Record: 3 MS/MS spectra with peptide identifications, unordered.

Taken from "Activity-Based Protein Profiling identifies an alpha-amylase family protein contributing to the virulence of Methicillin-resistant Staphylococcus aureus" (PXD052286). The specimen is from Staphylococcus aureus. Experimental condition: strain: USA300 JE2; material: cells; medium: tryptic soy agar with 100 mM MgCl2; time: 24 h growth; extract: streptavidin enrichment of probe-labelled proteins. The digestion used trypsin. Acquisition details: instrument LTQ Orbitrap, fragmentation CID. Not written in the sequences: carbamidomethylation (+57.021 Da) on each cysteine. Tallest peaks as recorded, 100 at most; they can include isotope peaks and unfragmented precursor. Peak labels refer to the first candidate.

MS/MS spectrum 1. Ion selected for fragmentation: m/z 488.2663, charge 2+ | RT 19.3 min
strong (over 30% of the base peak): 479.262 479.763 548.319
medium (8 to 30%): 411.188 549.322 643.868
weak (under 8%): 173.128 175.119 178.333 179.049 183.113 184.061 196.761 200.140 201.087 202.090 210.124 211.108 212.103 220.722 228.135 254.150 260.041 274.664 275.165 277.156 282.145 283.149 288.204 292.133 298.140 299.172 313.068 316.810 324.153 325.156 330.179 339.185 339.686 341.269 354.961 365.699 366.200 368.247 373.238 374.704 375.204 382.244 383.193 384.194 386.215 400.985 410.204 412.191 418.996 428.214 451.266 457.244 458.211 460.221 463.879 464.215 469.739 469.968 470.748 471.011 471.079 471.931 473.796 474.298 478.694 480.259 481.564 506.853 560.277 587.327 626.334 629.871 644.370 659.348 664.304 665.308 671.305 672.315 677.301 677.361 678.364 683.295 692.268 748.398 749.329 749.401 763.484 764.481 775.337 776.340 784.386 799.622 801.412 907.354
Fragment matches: 175.119 = y1 +R; 288.204 = y2 +I; 451.266 = y3 +Y; 548.319 = y4 +P; 274.664 = y4++; 677.361 = y5 +E; 339.185 = y5++; 748.398 = y6 +A; 374.704 = y6++; 228.135 = b2 +QV; 299.172 = b3 +A; 428.214 = b4 +E; 801.412 = b7 +PYI; 659.348 = y5-H2O; 330.179 = y5-H2O++; 365.699 = y6-H2O++; 210.124 = b2-H2O; 211.108 = b2-NH3; 282.145 = b3-NH3; 410.204 = b4-H2O; 411.188 = b4-NH3; 671.305 = b6-NH3; 784.386 = b7-NH3; 200.140 = a2; 479.262 = prec-H2O++; 201.087 = AE internal; 277.156 = YI internal; 298.140 = AEP internal; 202.090 = AE internal isotope; 275.165 = y4++ isotope; 283.149 = b3-NH3 isotope; 339.686 = y5++ isotope; 366.200 = y6-H2O++ isotope; 375.204 = y6++ isotope; 412.191 = b4-NH3 isotope; 479.763 = prec-H2O++ isotope; 549.322 = y4 isotope; 672.315 = b6-NH3 isotope; 678.364 = y5 isotope; 749.401 = y6 isotope
Assignment: QVAEPYIR - strong

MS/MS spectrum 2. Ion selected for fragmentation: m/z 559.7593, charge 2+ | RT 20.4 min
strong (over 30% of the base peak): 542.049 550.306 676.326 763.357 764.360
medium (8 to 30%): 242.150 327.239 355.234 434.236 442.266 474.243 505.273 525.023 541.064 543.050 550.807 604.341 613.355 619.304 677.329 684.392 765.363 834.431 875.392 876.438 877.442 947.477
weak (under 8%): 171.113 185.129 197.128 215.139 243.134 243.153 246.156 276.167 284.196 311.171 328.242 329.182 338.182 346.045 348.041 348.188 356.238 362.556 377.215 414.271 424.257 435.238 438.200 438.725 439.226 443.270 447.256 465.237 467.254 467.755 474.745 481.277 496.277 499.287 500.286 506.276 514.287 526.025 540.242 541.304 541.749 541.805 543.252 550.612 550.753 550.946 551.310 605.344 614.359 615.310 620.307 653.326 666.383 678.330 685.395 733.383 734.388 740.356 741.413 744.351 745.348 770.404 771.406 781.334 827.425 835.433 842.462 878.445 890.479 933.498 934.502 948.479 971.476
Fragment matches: 338.182 = y2 +YR; 540.242 = y4 +SD; 653.326 = y5 +I; 740.356 = y6 +S; 781.334 = b8; 550.753 = prec-H2O++
Assignment: YGGTSISDYR - strong

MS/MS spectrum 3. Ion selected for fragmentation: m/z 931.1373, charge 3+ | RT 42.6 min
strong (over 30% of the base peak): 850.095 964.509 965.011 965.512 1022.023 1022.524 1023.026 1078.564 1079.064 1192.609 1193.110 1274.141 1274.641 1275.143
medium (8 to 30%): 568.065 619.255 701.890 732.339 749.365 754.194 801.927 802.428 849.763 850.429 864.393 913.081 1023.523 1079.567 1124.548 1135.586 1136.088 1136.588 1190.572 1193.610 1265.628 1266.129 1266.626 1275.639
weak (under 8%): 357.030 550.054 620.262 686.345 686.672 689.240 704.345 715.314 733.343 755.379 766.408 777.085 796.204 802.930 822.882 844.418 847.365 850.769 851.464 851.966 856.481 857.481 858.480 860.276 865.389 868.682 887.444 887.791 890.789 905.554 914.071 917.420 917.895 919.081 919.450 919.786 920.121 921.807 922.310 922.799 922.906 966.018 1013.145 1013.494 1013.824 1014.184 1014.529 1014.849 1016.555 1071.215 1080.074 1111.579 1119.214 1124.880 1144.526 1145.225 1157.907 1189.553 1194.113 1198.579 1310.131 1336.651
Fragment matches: 905.554 = y9; 701.890 = y13++; 766.408 = y14++ +E; 801.927 = y15++ +A; 851.464 = y16++ +V; 964.509 = y18++ +PE; 1022.023 = y19++ +D; 1078.564 = y20++ +L; 1135.586 = y21++ +N; 1192.609 = y22++ +N; 1274.141 = y23++ +Y; 849.763 = y23+++; 749.365 = b6; 864.393 = b7 +D; 1189.553 = b10 +PEV; 1265.628 = y23-NH3++; 619.255 = b5-NH3; 732.339 = b6-NH3; 847.365 = b7-NH3; 620.262 = b5-NH3 isotope; 733.343 = b6-NH3 isotope; 802.428 = y15++ isotope; 802.930 = y15++ 2nd isotope; 850.095 = y23+++ isotope; 850.429 = y23+++ 2nd isotope; 850.769 = y23+++ 3rd isotope; 851.966 = y16++ isotope; 865.389 = b7 isotope; 965.011 = y18++ isotope; 965.512 = y18++ 2nd isotope; 966.018 = y18++ 3rd isotope; 1022.524 = y19++ isotope; 1023.026 = y19++ 2nd isotope; 1023.523 = y19++ 3rd isotope; 1079.064 = y20++ isotope; 1079.567 = y20++ 2nd isotope; 1080.074 = y20++ 3rd isotope; 1136.088 = y21++ isotope; 1136.588 = y21++ 2nd isotope; 1193.110 = y22++ isotope; 1193.610 = y22++ 2nd isotope; 1194.113 = y22++ 3rd isotope; 1266.129 = y23-NH3++ isotope; 1266.626 = y23-NH3++ 2nd isotope; 1274.641 = y23++ isotope; 1275.143 = y23++ 2nd isotope; 1275.639 = y23++ 3rd isotope
Assignment: MLYNNLDPEVAERPEDLVVYGGIGK - strong